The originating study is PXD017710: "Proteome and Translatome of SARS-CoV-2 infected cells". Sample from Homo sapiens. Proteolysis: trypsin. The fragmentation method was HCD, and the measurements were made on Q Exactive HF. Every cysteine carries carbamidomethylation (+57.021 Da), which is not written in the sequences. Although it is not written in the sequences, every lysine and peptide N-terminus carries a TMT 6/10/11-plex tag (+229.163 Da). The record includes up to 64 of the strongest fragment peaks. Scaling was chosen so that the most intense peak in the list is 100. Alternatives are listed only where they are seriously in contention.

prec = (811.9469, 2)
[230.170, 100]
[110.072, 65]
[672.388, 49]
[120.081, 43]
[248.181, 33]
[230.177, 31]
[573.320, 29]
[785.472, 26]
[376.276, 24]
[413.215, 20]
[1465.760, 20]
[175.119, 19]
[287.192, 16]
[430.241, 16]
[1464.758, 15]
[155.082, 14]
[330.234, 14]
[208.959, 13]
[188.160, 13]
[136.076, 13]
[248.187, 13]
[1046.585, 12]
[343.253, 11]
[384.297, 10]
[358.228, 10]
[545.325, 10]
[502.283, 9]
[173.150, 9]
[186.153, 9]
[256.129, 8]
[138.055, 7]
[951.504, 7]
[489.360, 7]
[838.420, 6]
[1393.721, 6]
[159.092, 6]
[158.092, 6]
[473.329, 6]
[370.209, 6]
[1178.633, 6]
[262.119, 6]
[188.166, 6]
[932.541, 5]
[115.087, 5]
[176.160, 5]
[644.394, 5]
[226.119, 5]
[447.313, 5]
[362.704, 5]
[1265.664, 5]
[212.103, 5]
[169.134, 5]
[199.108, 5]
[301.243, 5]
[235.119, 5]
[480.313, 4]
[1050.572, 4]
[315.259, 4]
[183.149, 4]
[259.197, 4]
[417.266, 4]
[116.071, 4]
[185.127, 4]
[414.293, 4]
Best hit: GASGAVIFNFPGTR
Confidence: 0.99
Elemental formula: C71[13C]4H116N19[15N]O20
Calculated mass: 1621.8779 Da
Intensity explained: 51%
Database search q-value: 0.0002
Source protein: E3 ubiquitin-protein ligase RNF128 (RNF128, Q8TEB7)
Protein positions: 139-152
Species: Homo sapiens
Neutral mass: 1621.879 Da
Order taken from the database: P11-T13
Peak annotations: 175.119 y1, 430.241 y4, 838.420 y7, 951.504 y8, 1050.572 y9, 1178.633 y11, 1265.664 y12, 287.192 b1, 358.228 b2, 502.283 b4, 573.320 b5, 672.388 b6, 785.472 b7, 932.541 b8, 1046.585 b9, 158.092 y1-NH3, 413.215 y4-NH3, 259.197 a1, 330.234 a2, 417.266 a3, 545.325 a5, 644.394 a6, 256.129 internal PGT, 120.081 immonium F, 230.170 tag ion